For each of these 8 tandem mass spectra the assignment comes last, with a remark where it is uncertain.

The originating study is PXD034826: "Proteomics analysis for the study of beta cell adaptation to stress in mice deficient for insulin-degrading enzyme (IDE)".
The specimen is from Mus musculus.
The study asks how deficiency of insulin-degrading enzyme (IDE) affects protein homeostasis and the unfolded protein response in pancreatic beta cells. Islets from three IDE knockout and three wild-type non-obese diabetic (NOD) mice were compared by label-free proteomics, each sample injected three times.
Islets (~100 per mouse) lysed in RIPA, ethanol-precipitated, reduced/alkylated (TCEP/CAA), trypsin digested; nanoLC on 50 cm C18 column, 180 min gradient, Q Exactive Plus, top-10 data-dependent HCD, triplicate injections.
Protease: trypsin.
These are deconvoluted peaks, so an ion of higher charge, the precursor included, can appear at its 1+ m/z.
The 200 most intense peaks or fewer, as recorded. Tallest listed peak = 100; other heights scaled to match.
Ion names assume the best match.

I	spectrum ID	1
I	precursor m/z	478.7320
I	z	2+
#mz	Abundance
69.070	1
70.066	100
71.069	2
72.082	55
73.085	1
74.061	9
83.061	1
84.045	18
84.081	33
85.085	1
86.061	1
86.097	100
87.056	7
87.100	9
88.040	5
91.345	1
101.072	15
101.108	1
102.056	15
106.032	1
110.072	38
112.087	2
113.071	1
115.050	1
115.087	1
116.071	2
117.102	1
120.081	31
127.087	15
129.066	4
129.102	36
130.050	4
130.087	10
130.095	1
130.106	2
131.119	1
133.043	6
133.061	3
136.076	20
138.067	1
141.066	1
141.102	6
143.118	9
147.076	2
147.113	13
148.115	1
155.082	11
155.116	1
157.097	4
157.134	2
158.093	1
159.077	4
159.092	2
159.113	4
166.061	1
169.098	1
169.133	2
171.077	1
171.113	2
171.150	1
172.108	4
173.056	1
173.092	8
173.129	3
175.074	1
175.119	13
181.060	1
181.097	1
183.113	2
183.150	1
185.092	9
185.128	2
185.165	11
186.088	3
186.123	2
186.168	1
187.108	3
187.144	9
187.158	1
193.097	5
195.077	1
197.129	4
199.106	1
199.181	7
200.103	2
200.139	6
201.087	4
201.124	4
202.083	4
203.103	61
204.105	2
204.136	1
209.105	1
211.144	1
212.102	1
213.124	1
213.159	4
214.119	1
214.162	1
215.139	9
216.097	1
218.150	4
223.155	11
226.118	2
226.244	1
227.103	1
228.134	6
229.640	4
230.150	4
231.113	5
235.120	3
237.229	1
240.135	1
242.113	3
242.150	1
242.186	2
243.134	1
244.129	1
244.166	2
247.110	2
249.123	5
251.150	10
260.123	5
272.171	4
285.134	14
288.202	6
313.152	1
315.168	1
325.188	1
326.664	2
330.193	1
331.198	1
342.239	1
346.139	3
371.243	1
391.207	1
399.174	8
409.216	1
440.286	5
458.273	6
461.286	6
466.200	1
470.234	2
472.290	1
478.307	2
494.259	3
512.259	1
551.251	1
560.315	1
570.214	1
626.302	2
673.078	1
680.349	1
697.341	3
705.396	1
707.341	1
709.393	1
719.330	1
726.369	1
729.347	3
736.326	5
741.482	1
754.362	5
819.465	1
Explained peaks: 203.103 = y2, 260.123 = y3, 285.134 = b2, 399.174 = b3, 512.259 = b4, 626.302 = b5, 697.341 = b6, 754.362 = b7, 88.040 = y1-18, 185.092 = y2-18, 242.113 = y3-18, 313.152 = y4-18, 726.369 = a7, 101.072 = int AG-28, 127.087 = int GP-28, 129.066 = int AG, 155.082 = int GP, 158.093 = int NA-28, 186.088 = int NA, 200.139 = int NL-28, 226.118 = int AGP, 228.134 = int NL, 70.066 = immonium P, 86.097 = immonium L/I, 87.056 = immonium N, 110.072 = immonium H, 120.081 = immonium F, 71.069 = immonium P M+1, 87.100 = immonium L/I M+1, 204.105 = y2 M+1
Rank 1: FHNLNAGPS [fairly confident]
Intensity explained: 47%; Bond coverage: 6 of 8; Protein: Glycerol-3-phosphate dehydrogenase, mitochondrial (Gpd2, Q64521); Residues whose order the peaks leave open: F1-H2, P8-S9

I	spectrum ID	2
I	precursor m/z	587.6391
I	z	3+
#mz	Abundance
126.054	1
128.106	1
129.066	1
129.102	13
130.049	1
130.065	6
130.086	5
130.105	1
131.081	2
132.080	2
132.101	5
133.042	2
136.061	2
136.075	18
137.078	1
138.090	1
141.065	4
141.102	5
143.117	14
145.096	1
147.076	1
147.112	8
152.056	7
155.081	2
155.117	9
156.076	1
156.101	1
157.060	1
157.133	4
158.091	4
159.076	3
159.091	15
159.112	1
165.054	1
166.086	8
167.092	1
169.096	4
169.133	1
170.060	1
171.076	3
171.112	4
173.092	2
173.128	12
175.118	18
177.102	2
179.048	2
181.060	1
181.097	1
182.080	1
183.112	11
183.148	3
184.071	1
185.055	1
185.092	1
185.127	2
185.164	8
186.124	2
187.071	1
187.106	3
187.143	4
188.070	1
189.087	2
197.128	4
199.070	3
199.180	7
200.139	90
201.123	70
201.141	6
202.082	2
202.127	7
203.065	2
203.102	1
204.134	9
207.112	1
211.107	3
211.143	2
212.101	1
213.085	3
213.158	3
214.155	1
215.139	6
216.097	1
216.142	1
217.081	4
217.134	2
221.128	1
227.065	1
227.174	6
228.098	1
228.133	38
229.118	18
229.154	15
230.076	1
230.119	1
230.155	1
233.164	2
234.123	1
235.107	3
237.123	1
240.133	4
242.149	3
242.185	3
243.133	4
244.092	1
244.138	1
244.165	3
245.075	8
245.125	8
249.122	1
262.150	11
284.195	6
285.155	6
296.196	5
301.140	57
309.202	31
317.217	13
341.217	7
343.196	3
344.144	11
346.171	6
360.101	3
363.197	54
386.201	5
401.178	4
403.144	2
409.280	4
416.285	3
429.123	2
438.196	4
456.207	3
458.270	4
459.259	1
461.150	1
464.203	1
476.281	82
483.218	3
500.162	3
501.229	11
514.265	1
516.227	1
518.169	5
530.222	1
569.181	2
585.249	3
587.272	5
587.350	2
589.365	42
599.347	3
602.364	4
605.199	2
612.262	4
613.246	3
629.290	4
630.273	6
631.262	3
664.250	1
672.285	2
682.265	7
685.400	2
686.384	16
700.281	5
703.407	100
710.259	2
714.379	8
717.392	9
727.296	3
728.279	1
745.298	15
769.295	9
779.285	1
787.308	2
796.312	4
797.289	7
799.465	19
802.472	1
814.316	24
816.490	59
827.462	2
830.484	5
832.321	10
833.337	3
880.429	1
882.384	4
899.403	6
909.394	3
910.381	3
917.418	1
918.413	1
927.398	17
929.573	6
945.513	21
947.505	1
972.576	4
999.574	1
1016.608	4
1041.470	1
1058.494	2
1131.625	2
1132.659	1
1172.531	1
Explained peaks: 175.118 = y1, 262.150 = y2, 363.197 = y3, 476.281 = y4, 589.365 = y5, 703.407 = y6, 816.490 = y7, 929.573 = y8, 1016.608 = y9, 1131.625 = y10, 228.133 = b2, 285.155 = b3, 386.201 = b4, 501.229 = b5, 630.273 = b6, 745.298 = b7, 832.321 = b8, 1058.494 = b10, 1172.531 = b11, 158.091 = y1-17, 244.138 = y2-18, 245.125 = y2-17, 346.171 = y3-17, 458.270 = y4-18, 459.259 = y4-17, 685.400 = y6-18, 686.384 = y6-17, 799.465 = y7-17, 999.574 = y9-17, 483.218 = b5-18, 612.262 = b6-18, 814.316 = b8-18, 927.398 = b9-18, 200.139 = a2, 131.081 = int GT-28, 141.065 = int GT-18, 143.117 = int LG-28, 159.076 = int GT, 171.076 = int TS-18, 171.112 = int LG, 173.128 = int SI-28, 183.112 = int SI-18, 185.055 = int DS-18, 187.143 = int LT-28, 189.087 = int TS, 197.128 = int LT-18, 199.070 = int TD-18, 199.180 = int IL-28, 201.123 = int SI, 203.065 = int DS, 215.139 = int LT, 217.081 = int TD, 227.065 = int DE-18, 227.174 = int IL, 245.075 = int DE, 341.217 = int ILN, 360.101 = int DED, 403.144 = int GTDE, 461.150 = int TDED, 201.141 = a2 M+1, 202.127 = int SI M+1, 216.142 = int LT M+1
Rank 1: (cam)-GLGTDEDSILNLLTSR [leaning]

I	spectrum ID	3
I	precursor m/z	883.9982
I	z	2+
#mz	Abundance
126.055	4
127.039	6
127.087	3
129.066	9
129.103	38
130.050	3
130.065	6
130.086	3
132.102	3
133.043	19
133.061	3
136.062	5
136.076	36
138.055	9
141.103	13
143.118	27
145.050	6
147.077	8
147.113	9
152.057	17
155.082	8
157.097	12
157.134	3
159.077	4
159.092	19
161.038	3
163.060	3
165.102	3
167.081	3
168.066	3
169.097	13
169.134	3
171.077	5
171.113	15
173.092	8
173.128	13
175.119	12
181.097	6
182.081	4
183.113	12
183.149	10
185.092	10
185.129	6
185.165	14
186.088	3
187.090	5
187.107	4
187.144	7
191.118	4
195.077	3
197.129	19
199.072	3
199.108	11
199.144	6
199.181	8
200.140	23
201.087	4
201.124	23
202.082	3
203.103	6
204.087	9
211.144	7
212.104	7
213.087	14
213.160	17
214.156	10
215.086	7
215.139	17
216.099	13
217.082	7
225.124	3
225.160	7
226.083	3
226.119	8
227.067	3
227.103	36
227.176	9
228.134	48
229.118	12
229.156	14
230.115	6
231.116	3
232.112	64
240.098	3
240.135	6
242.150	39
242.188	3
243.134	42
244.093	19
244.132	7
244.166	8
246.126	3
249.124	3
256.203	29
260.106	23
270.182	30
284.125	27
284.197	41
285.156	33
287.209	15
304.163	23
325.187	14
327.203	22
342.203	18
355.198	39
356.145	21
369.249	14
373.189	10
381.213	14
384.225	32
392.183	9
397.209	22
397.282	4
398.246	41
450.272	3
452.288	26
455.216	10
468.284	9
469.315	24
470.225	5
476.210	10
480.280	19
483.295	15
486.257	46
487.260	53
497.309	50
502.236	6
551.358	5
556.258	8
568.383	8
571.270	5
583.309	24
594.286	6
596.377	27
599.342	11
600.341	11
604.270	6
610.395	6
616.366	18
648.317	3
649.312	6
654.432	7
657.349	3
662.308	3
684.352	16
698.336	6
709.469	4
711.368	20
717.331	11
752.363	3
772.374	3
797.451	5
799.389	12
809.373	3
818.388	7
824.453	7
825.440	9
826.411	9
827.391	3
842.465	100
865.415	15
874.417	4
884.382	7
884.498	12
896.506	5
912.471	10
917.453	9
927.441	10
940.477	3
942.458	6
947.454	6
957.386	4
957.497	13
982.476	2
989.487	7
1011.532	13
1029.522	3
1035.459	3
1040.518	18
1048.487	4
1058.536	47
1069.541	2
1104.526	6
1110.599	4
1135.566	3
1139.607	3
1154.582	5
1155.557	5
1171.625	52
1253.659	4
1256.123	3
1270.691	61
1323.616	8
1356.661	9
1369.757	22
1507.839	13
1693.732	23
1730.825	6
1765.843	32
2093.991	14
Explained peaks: 132.102 = y1, 616.366 = y5, 842.465 = y7, 957.497 = y8, 1058.536 = y9, 1171.625 = y10, 1270.691 = y11, 1369.757 = y12, 171.113 = b2, 270.182 = b3, 497.309 = b5, 596.377 = b6, 1507.839 = b14, 242.150 = y2-18, 243.134 = y2-17, 599.342 = y5-17, 824.453 = y7-18, 825.440 = y7-17, 1040.518 = y9-18, 1253.659 = y11-17, 381.213 = b4-17, 480.280 = b5-17, 143.118 = a2, 242.188 = a3, 469.315 = a5, 568.383 = a6, 285.156 = int GVQ, 327.203 = int VQV, 355.198 = int PEK, 384.225 = int GVQV, 468.284 = int PEKL, 470.225 = int DPEK, 486.257 = int EKLD, 583.309 = int PEKLD, 711.368 = int PEKLDQ
Rank 1: LGVQVVITDPEKLDQI [confident]
Intensity explained: 35%; Bond coverage: 11 of 15; Protein: T-complex protein 1 subunit alpha (Tcp1, P11983); Residues whose order the peaks leave open: L1-G2, P10-E11, K12-D14

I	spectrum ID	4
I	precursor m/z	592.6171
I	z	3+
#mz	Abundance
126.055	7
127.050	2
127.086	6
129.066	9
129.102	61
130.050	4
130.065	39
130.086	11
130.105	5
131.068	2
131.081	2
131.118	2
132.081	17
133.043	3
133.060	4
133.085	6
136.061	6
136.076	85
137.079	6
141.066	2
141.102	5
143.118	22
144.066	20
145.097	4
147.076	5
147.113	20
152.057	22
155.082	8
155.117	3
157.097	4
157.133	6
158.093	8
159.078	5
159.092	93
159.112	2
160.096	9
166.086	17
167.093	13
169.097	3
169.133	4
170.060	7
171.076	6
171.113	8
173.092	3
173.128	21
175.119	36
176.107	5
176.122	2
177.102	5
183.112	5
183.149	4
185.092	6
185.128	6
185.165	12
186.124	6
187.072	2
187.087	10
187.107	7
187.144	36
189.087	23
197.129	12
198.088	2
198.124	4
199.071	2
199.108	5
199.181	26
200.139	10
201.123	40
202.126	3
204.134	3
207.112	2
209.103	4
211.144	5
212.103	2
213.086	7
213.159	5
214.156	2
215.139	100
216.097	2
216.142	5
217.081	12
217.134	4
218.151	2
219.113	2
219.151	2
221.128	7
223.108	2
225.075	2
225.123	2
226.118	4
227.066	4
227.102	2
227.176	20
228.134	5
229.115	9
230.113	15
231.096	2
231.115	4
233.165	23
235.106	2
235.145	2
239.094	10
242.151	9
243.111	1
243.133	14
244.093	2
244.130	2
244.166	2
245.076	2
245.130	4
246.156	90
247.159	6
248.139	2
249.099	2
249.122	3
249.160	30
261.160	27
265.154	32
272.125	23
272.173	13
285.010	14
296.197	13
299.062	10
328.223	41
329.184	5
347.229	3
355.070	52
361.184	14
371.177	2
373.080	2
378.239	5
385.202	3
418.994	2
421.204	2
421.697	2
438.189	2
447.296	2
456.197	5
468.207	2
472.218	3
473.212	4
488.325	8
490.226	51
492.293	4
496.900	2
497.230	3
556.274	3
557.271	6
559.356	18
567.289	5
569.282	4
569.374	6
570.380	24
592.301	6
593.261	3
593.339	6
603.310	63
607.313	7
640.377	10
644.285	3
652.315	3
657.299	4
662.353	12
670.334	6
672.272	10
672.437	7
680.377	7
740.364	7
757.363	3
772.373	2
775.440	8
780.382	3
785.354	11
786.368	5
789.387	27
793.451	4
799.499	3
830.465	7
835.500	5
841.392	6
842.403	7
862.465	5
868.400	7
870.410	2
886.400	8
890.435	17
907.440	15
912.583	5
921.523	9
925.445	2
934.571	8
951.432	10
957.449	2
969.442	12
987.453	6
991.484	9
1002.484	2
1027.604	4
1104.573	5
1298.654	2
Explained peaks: 175.119 = y1, 246.156 = y2, 361.184 = y3, 490.226 = y4, 603.310 = y5, 789.387 = y6, 890.435 = y7, 991.484 = y8, 1104.573 = y9, 1298.654 = y10, 780.382 = y12^2+, 217.081 = b2, 672.272 = b5, 785.354 = b6, 886.400 = b7, 987.453 = b8, 158.093 = y1-17, 472.218 = y4-18, 199.071 = b2-18, 868.400 = b7-18, 969.442 = b8-18, 189.087 = a2, 757.363 = a6, 456.197 = int FNH(cam), 569.282 = int FNH(cam)L, 159.092 = immonium W, 160.096 = immonium W M+1, 176.122 = y1 M+1, 247.159 = y2 M+1
Rank 1: DTFNH(cam)LTTWLEDAR [leaning]; or (cam)-DTFNHLTTWLEDAR [doubtful]
These differ only in where the modification sits.

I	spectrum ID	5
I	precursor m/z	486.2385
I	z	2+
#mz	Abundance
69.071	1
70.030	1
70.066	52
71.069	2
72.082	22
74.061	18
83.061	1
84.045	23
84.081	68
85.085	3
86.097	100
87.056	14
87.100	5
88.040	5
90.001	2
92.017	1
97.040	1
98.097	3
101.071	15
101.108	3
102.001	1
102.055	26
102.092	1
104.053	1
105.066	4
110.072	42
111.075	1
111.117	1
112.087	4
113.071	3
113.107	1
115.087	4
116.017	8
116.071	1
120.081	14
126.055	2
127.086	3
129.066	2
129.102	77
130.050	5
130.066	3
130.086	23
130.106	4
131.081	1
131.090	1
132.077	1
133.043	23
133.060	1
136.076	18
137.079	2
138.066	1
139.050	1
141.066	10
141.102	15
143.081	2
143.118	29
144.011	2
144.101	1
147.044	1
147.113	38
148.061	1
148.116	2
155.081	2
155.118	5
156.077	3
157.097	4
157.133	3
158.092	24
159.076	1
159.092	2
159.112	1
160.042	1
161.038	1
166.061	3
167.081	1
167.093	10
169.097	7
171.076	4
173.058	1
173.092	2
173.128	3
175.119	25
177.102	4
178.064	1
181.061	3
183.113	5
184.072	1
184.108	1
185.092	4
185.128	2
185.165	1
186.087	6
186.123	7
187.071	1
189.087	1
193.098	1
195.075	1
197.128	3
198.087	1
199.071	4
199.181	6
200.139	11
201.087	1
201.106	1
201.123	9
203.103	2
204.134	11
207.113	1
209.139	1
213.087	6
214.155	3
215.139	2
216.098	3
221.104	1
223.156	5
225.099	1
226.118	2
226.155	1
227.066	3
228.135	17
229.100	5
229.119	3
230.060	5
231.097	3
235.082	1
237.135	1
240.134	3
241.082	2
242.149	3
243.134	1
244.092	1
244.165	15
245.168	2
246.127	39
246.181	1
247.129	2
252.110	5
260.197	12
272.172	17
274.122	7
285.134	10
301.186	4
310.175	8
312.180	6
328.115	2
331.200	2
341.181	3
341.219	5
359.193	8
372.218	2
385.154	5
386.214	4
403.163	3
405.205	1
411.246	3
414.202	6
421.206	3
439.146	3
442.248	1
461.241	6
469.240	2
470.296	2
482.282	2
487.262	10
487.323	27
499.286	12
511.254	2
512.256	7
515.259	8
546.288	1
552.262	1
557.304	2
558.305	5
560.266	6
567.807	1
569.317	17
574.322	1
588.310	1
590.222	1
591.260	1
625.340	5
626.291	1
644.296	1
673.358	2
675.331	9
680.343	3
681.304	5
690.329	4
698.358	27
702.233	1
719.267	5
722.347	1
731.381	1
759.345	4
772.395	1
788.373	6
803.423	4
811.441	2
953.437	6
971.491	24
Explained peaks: 175.119 = y1, 312.180 = y2, 411.246 = y3, 482.282 = y4, 569.317 = y5, 698.358 = y6, 811.441 = y7, 274.122 = b2, 403.163 = b3, 158.092 = y1-17, 680.343 = y6-18, 385.154 = b3-18, 133.043 = a1, 246.127 = a2, 72.082 = immonium V, 84.045 = immonium E-18, 86.097 = immonium L/I, 102.055 = immonium E, 110.072 = immonium H, 112.087 = immonium R-17, 87.100 = immonium L/I M+1, 111.075 = immonium H M+1, 247.129 = a2 M+1
Rank 1: C(cam)LESAVHR [tentative]

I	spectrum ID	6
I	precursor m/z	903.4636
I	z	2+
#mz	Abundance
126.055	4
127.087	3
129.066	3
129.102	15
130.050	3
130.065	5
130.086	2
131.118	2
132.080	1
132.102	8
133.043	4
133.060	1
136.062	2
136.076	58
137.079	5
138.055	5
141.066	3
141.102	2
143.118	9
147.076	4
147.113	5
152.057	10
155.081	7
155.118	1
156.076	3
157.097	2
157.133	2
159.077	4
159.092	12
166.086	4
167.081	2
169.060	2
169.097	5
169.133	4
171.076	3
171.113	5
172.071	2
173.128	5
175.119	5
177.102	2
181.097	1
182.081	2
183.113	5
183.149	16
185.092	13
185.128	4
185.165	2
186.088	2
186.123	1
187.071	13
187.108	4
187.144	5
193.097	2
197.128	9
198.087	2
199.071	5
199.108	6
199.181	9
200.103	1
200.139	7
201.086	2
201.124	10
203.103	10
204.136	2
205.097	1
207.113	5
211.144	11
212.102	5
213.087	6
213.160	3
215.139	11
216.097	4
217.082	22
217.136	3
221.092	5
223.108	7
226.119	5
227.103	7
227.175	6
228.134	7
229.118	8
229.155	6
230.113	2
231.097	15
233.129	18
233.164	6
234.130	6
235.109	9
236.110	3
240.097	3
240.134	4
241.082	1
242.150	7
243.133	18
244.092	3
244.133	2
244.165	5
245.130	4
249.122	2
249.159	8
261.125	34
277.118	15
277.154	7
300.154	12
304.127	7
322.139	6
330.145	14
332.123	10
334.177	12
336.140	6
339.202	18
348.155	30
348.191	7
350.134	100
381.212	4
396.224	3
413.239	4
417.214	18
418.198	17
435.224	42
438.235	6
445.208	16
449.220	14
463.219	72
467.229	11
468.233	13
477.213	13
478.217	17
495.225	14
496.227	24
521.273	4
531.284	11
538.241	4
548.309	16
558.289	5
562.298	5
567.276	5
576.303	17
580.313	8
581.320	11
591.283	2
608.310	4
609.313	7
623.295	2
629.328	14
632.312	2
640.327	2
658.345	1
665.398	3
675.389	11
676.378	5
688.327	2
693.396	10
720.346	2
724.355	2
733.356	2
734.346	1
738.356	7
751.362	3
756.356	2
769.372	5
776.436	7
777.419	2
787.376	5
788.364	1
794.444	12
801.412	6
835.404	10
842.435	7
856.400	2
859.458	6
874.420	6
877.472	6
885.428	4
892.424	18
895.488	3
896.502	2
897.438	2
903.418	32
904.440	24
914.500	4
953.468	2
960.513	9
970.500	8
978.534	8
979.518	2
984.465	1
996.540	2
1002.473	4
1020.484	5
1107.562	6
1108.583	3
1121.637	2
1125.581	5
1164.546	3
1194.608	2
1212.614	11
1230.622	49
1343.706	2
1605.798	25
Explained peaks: 336.140 = y3, 538.241 = y5, 738.356 = y7, 835.404 = y8, 892.424 = y9, 1020.484 = y10, 1230.622 = y12, 1343.706 = y13, 187.071 = b2, 350.134 = b3, 463.219 = b4, 576.303 = b5, 914.500 = b8, 217.082 = y2-18, 720.346 = y7-18, 874.420 = y9-18, 1002.473 = y10-18, 1212.614 = y12-18, 169.060 = b2-18, 332.123 = b3-18, 445.208 = b4-18, 558.289 = b5-18, 159.077 = a2, 322.139 = a3, 435.224 = a4, 548.309 = a5, 334.177 = int GYI, 339.202 = int PLQ, 396.224 = int PLQG, 580.313 = int PLQGPS, 136.076 = immonium Y, 137.079 = immonium Y M+1
Rank 1: EGYIIPLQGPSLTTTES [confident]
Intensity explained: 34%; Bond coverage: 10 of 16; Protein: Lysosomal alpha-glucosidase (Gaa, P70699); Residues whose order the peaks leave open: E1-G2, P6-L7, S11-L12, T15-S17

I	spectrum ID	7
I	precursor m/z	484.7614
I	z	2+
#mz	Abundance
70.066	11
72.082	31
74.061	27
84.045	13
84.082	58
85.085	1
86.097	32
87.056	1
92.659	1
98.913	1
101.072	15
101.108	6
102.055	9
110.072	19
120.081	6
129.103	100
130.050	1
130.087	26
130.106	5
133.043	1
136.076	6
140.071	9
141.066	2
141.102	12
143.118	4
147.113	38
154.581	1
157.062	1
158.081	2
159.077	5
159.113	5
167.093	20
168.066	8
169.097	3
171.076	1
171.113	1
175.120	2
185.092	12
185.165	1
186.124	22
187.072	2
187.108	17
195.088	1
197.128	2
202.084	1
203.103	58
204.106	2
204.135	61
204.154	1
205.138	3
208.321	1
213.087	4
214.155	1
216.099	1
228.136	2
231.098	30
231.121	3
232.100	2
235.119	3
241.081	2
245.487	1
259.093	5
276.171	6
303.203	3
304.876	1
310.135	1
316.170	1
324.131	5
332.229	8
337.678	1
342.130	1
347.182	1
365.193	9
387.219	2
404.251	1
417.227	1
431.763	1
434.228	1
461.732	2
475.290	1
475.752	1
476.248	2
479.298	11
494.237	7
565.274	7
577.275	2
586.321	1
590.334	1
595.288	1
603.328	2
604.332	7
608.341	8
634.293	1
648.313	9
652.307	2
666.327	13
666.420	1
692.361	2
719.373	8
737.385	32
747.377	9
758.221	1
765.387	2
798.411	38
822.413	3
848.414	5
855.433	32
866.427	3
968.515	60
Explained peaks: 147.113 = y1, 204.135 = y2, 303.203 = y3, 404.251 = y4, 475.290 = y5, 604.332 = y6, 798.411 = y7, 855.433 = y8, 171.113 = b2, 365.193 = b3, 494.237 = b4, 565.274 = b5, 666.327 = b6, 765.387 = b7, 822.413 = b8, 129.103 = y1-18, 130.087 = y1-17, 186.124 = y2-18, 187.108 = y2-17, 586.321 = y6-18, 347.182 = b3-18, 648.313 = b6-18, 747.377 = b7-18, 143.118 = a2, 476.248 = p-17^2+, 968.515 = p, 72.082 = immonium V, 74.061 = immonium T, 84.045 = immonium E-18, 84.082 = immonium K-17, 86.097 = immonium L/I, 101.108 = immonium K, 102.055 = immonium E, 110.072 = immonium H, 85.085 = immonium K-17 M+1, 130.106 = y1-18 M+1, 205.138 = y2 M+1
Rank 1: LGH(cam)EATVGK [leaning]; or (cam)-LGHEATVGK [doubtful]
These differ only in where the modification sits.

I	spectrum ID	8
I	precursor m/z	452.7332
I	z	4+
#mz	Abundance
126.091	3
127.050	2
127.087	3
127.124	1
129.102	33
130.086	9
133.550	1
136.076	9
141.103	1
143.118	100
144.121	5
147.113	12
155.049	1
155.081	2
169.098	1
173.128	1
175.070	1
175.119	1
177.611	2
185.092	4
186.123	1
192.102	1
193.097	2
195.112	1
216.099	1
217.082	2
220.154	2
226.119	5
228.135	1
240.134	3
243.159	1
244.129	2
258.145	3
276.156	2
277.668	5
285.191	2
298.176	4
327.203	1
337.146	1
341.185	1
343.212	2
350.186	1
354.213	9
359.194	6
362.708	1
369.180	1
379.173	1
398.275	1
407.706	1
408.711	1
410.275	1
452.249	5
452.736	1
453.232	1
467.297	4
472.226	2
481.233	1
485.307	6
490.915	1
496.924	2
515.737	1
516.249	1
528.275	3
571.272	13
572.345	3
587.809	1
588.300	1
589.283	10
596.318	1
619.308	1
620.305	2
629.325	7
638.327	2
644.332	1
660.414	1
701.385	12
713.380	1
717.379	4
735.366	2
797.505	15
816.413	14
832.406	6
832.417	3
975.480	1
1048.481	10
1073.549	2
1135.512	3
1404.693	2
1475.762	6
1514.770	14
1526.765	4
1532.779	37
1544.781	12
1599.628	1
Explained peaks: 147.113 = y1, 276.156 = y2, 186.123 = b1, 285.191 = b2, 398.275 = b3, 1532.779 = b12, 129.102 = y1-18, 130.086 = y1-17, 258.145 = y2-18, 1514.770 = b12-18, 452.736 = p^4+, 136.076 = immonium Y
Rank 1: (cam)-KVIDQQNGLYRC(cam)EK [tentative]